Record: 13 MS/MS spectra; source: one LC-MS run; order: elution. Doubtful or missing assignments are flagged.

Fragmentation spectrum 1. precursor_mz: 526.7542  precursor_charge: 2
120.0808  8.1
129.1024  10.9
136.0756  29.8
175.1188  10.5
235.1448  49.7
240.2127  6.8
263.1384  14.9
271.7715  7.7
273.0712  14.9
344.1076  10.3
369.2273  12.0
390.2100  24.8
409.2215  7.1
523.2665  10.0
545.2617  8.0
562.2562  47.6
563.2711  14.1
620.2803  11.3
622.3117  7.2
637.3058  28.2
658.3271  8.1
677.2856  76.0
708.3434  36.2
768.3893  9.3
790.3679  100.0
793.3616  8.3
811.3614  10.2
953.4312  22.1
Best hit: VYLN(deam)GDGTGR (near certain)
Molecular formula: C44H69N13O17 | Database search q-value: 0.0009
Marked peaks: 136.0756 immonium Y; 175.1188 y1+; 235.1448 a2+; 263.1384 b2+; 390.2100 y4+; 562.2562 y6+; 677.2856 y7+; 790.3679 y8+; 953.4312 y9+

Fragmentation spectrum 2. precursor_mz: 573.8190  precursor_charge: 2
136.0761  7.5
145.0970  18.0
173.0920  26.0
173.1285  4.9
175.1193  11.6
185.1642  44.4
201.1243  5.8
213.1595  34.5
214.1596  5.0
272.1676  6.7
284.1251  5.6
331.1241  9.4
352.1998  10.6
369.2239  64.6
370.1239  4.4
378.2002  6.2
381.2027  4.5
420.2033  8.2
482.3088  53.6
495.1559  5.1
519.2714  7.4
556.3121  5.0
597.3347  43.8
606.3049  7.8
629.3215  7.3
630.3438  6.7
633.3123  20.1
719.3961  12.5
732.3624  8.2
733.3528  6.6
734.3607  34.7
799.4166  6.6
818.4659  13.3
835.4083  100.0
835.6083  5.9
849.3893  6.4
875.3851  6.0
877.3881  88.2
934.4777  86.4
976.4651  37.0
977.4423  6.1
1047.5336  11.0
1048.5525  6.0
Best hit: VLVTTNVC(pam)AR (likely)
Marked peaks: 175.1193 y1+; 185.1642 a2+; 213.1595 b2+; 420.2033 y3+; 519.2714 y4+; 633.3123 y5+; 734.3607 y6+; 835.4083 y7+; 934.4777 y8+

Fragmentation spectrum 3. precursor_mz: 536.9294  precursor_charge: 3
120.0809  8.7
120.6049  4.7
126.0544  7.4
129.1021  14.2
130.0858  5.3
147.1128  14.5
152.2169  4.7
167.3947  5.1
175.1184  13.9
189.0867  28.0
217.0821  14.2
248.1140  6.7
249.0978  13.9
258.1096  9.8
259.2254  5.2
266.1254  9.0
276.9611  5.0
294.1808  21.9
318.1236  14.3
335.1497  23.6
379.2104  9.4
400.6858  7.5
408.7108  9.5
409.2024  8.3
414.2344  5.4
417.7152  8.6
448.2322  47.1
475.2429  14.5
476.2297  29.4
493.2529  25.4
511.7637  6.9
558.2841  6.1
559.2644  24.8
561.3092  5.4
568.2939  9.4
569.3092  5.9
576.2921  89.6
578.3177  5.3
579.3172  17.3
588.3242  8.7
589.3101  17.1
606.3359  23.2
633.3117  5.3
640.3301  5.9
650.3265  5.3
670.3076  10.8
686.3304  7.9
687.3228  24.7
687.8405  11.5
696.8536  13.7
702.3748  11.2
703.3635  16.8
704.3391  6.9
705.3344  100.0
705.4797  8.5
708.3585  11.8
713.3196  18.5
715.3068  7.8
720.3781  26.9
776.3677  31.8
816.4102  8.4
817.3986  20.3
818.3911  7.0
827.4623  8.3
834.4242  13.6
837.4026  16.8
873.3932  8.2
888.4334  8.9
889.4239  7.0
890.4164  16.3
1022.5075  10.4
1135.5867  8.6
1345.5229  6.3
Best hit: SEEQLK(cam)EEGVEFK (likely)
Marked peaks: 120.0809 immonium F; 129.1021 y1-H2O+; 130.0858 y1-NH3+; 147.1128 y1+; 189.0867 a2+; 217.0821 b2+; 294.1808 y2+; 318.1236 a3+; 511.7637 y8++; 561.3092 y5-H2O+; 568.2939 y9++; 579.3172 y5+; 687.8405 y11-H2O++; 696.8536 y11++; 708.3585 y6+; 837.4026 y7+; 1022.5075 y8+; 1135.5867 y9+

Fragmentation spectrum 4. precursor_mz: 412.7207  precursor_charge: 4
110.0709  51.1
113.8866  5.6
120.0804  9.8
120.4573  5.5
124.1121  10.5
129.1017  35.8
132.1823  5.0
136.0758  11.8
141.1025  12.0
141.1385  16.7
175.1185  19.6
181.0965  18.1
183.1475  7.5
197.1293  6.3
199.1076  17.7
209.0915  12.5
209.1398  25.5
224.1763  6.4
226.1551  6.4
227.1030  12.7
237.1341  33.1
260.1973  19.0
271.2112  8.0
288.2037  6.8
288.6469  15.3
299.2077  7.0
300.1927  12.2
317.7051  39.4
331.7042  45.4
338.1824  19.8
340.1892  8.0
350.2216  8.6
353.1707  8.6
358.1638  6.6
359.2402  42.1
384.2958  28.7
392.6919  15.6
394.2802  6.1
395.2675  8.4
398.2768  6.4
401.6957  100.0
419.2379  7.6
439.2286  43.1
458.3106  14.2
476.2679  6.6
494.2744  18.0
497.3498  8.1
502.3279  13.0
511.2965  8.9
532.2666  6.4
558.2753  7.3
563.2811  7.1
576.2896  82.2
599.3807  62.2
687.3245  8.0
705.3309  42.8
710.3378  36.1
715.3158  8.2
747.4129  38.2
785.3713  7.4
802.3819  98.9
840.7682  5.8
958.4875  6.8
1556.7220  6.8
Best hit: HVLSGT(-h2o)LGVPEHTYR (likely); or HVLS(-h2o)GTLGVPEHTYR (long shot)
Marked peaks for the first candidate: 110.0709 immonium H; 136.0758 immonium Y; 175.1185 y1+; 197.1293 internal-T(-h2o)L; 199.1076 internal-PE-CO; 209.0915 internal-PE-H2O; 209.1398 a2+; 227.1030 internal-PE; 237.1341 b2+; 288.6469 y4++; 300.1927 internal-VLS; 338.1824 y2+; 350.2216 b3+; 353.1707 y5++; 392.6919 y6-H2O++; 401.6957 y6++; 419.2379 b4-H2O+; 439.2286 y3+; 476.2679 b5-H2O+; 494.2744 b5+; 558.2753 y4-H2O+; 576.2896 y4+; 687.3245 y5-H2O+; 705.3309 y5+; 747.4129 b8+; 802.3819 y6+; 958.4875 y8+

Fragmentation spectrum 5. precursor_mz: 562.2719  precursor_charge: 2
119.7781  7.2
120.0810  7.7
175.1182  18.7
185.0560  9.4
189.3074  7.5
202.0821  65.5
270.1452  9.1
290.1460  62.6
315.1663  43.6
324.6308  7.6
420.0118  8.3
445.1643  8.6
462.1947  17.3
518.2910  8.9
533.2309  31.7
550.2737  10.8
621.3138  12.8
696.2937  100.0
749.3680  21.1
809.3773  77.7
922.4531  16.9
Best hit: SNILYAGN(deam)DR (near certain)
Molecular formula: C47H74N14O18 | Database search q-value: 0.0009
Marked peaks: 175.1182 y1+; 185.0560 b2-NH3+; 202.0821 b2+; 290.1460 y2+; 315.1663 b3+; 445.1643 y4-NH3+; 462.1947 y4+; 533.2309 y5+; 696.2937 y6+; 809.3773 y7+

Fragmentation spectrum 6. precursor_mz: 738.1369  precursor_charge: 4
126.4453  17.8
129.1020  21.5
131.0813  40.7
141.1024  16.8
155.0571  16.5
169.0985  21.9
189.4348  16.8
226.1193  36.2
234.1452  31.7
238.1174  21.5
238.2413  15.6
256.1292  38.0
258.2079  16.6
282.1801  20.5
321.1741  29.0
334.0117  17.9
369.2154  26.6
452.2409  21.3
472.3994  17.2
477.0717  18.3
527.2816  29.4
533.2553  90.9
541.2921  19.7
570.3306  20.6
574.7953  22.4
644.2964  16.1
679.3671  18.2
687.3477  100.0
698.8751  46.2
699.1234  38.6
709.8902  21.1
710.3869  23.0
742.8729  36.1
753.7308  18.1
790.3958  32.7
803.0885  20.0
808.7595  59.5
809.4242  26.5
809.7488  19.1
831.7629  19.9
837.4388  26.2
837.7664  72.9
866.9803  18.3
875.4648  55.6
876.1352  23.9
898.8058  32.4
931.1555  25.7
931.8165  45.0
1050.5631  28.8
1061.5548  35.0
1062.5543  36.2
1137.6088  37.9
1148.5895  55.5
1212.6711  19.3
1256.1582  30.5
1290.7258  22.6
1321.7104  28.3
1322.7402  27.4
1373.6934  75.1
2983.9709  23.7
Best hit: (cam)-TPALSPQRPLTTQQPQSGTLKEPDSSK (long shot)
Marked peaks: 129.1020 y1-H2O+; 131.0813 a1+; 141.1024 internal-PA-CO; 169.0985 internal-PA; 226.1193 internal-PQ; 234.1452 y2+; 238.1174 b2-H2O+; 256.1292 b2+; 282.1801 internal-PAL; 321.1741 y3+; 369.2154 internal-PALS; 452.2409 y8++; 527.2816 b5+; 533.2553 y5+; 574.7953 y11++; 644.2964 y6-H2O+; 687.3477 y13++; 742.8729 y14-NH3++; 790.3958 y7+; 837.4388 b15++; 898.8058 y25+++; 931.1555 y26+++; 1061.5548 y10+; 1062.5543 y10+ isotope; 1148.5895 y11+; 1373.6934 y13+

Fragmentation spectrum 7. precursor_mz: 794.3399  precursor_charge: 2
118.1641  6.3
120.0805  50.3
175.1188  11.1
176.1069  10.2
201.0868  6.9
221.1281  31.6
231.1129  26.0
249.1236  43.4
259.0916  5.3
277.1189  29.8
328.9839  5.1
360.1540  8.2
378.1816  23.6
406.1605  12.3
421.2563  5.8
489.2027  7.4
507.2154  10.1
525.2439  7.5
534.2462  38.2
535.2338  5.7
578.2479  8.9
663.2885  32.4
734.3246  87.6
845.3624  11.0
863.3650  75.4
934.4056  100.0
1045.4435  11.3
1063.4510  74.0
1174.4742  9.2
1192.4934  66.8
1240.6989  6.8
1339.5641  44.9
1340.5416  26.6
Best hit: FTFEEAEAEC(pam)ANR (likely)
Marked peaks: 120.0805 immonium F; 175.1188 y1+; 201.0868 internal-EA; 221.1281 a2+; 231.1129 b2-H2O+; 249.1236 b2+; 259.0916 internal-EE; 277.1189 internal-FE; 378.1816 b3-H2O+; 406.1605 internal-FEE; 534.2462 y4+; 663.2885 y5+; 734.3246 y6+; 845.3624 y7-H2O+; 863.3650 y7+; 934.4056 y8+; 1045.4435 y9-H2O+; 1063.4510 y9+; 1174.4742 y10-H2O+; 1192.4934 y10+; 1339.5641 y11+

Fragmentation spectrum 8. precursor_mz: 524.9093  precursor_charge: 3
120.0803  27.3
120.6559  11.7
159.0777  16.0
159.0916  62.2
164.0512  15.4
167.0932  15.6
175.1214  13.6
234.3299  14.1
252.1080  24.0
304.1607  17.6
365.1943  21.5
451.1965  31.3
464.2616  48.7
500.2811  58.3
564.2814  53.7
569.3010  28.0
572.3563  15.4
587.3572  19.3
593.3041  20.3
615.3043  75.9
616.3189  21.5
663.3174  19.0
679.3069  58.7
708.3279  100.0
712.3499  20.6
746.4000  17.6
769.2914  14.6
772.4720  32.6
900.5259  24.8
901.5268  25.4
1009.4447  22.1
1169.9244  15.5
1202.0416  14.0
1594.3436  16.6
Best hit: H(cam)GIVEDWDLM(ox)ER (toss-up); or (cam)-HGIVEDWDLM(ox)ER (long shot)
Marked peaks for the first candidate: 159.0916 immonium W; 167.0932 a1+; 175.1214 y1+; 252.1080 b2+; 304.1607 y2+; 365.1943 b3+; 451.1965 y3+; 464.2616 b4+; 500.2811 y4-CH4SO+; 564.2814 y4+; 593.3041 b5+; 679.3069 y5+; 708.3279 b6+; 1009.4447 b8+

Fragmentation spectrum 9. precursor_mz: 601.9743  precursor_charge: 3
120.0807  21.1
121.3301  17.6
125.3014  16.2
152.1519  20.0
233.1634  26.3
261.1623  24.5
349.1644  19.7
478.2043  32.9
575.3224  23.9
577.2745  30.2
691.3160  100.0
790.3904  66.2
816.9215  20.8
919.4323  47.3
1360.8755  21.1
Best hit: FLNVTPNVEVNVEC(cam)R(me) (likely); or FLNVTPNVEVNVE(me)C(cam)R (long shot)
Marked peaks for the first candidate: 120.0807 immonium F; 233.1634 a2+; 261.1623 b2+; 349.1644 y2+; 478.2043 y3+; 575.3224 b5+; 577.2745 y4+; 691.3160 y5+; 790.3904 y6+; 919.4323 y7+

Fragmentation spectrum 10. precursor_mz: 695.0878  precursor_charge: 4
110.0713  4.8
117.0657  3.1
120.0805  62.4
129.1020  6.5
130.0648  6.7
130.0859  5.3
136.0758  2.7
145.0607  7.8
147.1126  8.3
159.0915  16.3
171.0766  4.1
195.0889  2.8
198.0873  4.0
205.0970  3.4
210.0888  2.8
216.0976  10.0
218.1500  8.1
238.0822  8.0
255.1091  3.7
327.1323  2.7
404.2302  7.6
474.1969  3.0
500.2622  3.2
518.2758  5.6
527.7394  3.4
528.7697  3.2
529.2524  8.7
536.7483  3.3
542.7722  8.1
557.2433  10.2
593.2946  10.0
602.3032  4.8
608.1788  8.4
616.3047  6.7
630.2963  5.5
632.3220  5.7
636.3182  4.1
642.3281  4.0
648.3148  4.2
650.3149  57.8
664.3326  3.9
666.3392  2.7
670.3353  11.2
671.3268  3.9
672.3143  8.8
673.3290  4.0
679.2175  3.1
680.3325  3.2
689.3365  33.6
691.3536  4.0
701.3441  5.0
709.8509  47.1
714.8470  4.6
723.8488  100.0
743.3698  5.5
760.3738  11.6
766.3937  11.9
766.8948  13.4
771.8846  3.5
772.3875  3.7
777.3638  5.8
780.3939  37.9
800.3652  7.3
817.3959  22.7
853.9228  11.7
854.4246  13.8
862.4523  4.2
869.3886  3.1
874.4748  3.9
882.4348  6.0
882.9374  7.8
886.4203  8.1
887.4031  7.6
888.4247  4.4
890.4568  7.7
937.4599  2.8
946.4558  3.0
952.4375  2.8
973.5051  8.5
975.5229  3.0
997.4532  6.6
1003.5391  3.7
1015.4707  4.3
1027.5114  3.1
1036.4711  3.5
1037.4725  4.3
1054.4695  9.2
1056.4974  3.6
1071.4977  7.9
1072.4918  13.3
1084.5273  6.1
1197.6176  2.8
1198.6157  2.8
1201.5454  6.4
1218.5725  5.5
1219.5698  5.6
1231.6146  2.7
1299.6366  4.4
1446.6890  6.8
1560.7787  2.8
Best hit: SGAFGHLFRPDNFIFGQS(-h2o)GAGNNWAK (very likely)
Molecular formula: C128H177N37O34 | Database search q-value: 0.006
Marked peaks: 110.0713 immonium H; 117.0657 a2+; 120.0805 immonium F; 129.1020 y1-H2O+; 130.0859 y1-NH3+; 145.0607 b2+; 147.1126 y1+; 159.0915 immonium W; 195.0889 internal-GH; 198.0873 b3-H2O+; 205.0970 internal-FG; 216.0976 b3+; 218.1500 y2+; 255.1091 internal-GQS(-h2o); 327.1323 internal-PDN; 404.2302 y3+; 474.1969 internal-PDNF; 500.2622 y4-H2O+; 518.2758 y4+; 527.7394 y11-NH3++; 529.2524 a6+; 557.2433 b6+; 593.2946 b11++; 632.3220 y5+; 650.3149 b12++; 666.3392 y13++; 670.3353 b7+; 672.3143 y6-NH3+; 673.3290 b19+++; 689.3365 y6+; 714.8470 b13-H2O++; 723.8488 b13++; 760.3738 y7+; 771.8846 b14-NH3++; 772.3875 b14-NH3++ isotope; 780.3939 b14++; 800.3652 y8-NH3+; 817.3959 b8+; 853.9228 b15++; 854.4246 b15++ isotope; 869.3886 y9-NH3+; 882.4348 b16++; 882.9374 b16++ isotope; 886.4203 y9+; 937.4599 b17-H2O++; 946.4558 b17++; 973.5051 b9+; 997.4532 y10-NH3+; 1054.4695 y11-NH3+; 1071.4977 y11+; 1201.5454 y12-NH3+; 1218.5725 y12+; 1219.5698 y12+ isotope; 1299.6366 b12+; 1446.6890 b13+

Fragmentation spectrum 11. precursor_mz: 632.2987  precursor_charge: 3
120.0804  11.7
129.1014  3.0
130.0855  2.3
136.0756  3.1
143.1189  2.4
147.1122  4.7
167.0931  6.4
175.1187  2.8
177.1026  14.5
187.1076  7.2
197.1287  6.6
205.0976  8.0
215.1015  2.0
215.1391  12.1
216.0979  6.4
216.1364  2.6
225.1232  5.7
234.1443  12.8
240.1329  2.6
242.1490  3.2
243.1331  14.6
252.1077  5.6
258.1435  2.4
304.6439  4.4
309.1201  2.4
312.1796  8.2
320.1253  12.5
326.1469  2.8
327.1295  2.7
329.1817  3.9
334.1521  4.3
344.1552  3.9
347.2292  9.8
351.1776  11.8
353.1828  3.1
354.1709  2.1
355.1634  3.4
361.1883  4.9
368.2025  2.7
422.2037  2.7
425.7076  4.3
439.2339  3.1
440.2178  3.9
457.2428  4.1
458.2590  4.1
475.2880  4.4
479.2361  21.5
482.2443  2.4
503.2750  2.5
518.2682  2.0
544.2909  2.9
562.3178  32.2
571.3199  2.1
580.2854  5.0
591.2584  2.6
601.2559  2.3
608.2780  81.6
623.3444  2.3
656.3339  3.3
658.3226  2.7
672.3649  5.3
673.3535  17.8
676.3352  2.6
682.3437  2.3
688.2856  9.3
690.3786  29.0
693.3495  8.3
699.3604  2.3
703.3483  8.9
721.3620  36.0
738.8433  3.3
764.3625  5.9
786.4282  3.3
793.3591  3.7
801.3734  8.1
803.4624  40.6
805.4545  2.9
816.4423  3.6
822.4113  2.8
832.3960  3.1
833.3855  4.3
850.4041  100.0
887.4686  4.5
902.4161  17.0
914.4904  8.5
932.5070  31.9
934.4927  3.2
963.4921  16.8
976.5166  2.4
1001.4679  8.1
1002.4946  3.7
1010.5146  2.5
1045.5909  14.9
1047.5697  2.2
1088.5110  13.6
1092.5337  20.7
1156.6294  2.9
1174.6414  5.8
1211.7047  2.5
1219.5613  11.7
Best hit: no confident match

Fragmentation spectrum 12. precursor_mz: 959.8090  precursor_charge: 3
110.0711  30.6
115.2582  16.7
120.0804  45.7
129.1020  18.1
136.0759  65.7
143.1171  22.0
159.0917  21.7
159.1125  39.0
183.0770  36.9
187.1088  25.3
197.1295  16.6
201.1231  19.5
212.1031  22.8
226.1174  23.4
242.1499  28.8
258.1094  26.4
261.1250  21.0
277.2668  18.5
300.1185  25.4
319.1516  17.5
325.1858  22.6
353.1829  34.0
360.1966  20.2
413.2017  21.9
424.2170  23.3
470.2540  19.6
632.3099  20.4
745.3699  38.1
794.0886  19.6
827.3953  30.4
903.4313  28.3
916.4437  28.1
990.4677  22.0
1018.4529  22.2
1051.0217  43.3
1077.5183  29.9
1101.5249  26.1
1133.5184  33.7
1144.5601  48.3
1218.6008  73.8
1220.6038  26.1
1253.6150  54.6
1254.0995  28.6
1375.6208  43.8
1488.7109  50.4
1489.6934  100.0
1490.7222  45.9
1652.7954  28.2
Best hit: EAGLAFSTGDVIQVINKDDGNWWQGR as its M+1 isotope (very likely)
Molecular formula: C127H190N36O41 | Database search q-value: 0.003
Marked peaks: 120.0804 immonium F; 159.0917 immonium W; 183.0770 b2-H2O+; 242.1499 internal-AGL; 258.1094 b3+; 353.1829 b4-H2O+; 360.1966 y3+; 424.2170 b5-H2O+; 903.4313 y7+; 1018.4529 y8+; 1144.5601 y20++; 1253.6150 y22++; 1375.6208 y11+; 1488.7109 y12+

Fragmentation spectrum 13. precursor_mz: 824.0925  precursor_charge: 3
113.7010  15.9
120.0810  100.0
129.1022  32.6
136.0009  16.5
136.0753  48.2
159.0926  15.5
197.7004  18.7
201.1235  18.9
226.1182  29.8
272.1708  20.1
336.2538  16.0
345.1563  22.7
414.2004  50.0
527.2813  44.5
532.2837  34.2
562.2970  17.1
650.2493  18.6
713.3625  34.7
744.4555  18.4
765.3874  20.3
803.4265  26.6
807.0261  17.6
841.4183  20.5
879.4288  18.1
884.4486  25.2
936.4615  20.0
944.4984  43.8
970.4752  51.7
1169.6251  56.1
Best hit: (cam)-VQEIWQEFLAPGAPSAINLDSK (toss-up)
Marked peaks: 120.0810 immonium F; 129.1022 a1+; 159.0926 immonium W; 226.1182 internal-APG; 414.2004 b3+; 527.2813 b4+; 713.3625 b5+; 841.4183 b6+; 944.4984 y9+; 970.4752 b7+; 1169.6251 y12+

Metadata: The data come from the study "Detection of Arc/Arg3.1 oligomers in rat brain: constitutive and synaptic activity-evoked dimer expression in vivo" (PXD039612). The origin of the sample is Rattus norvegicus. The peptides come from proteins digested with trypsin. Spectra were recorded on Orbitrap Exploris 480 using HCD fragmentation.